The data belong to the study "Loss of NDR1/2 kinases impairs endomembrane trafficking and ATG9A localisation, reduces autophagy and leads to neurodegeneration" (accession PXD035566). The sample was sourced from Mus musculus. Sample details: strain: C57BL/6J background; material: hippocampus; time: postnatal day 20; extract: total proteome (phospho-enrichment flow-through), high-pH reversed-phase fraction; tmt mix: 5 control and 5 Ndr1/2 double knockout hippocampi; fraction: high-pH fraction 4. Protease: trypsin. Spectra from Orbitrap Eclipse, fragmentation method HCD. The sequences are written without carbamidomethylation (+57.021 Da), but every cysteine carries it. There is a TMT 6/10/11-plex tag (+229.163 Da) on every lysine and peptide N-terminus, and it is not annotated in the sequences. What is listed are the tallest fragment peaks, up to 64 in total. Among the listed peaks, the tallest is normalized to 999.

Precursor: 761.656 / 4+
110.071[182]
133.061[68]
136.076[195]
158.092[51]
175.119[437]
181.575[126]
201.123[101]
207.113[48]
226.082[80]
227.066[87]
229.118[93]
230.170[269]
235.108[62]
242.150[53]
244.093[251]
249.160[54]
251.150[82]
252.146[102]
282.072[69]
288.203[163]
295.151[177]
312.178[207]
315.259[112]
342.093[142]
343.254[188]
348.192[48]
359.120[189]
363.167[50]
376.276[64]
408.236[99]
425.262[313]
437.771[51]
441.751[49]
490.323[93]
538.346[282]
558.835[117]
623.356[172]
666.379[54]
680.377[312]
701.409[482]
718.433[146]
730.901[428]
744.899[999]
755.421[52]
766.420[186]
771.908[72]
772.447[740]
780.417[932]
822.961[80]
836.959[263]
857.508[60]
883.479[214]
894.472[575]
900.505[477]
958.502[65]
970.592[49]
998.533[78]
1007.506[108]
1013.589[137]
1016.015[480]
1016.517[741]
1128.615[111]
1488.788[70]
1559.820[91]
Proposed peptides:
1. IFLDRLEENEAIDQDLQAYILHR	99%
Modified residues: only the fixed ones
Chemical formula: C133[13C]4H216N35[15N]O42
Calculated monoisotopic mass: 3042.5977 Da
Intensity explained: 86%
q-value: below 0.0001
Species: Mus musculus
Neutral mass: 3042.595 Da
Order taken from the database: L3-D4, L6-E7
Ions assigned: 175.119 y1; 312.178 y2; 425.262 y3; 538.346 y4; 701.409 y5; 772.447 y6; 900.505 y7; 1013.589 y8; 1128.615 y9; 343.254 b1; 490.323 b2; 718.433 b4; 437.771 b5++; 558.835 b7++; 623.356 b8++; 680.377 b9++; 1488.788 b10; 744.899 b10++; 1559.820 b11; 780.417 b11++; 836.959 b12++; 894.472 b13++; 958.502 b14++; 1016.015 b15++; 158.092 y1-NH3; 295.151 y2-NH3; 408.236 y3-NH3; 755.421 y6-NH3; 883.479 y7-NH3; 857.508 b5-NH3; 970.592 b6-NH3; 771.908 b11-NH3++; 1007.506 b15-NH3++; 315.259 a1; 201.123 int. LD-CO; 207.113 int. AY-CO; 226.082 int. EN-H2O; 229.118 int. LD; 235.108 int. AY; 242.150 int. LQ; 244.093 int. EN; 251.150 int. LH; 348.192 int. AYI; 359.120 int. DQD; 363.167 int. QAY; 110.071 imm. H; 136.076 imm. Y; 230.170 intact tag; 1016.517 b15++ iso1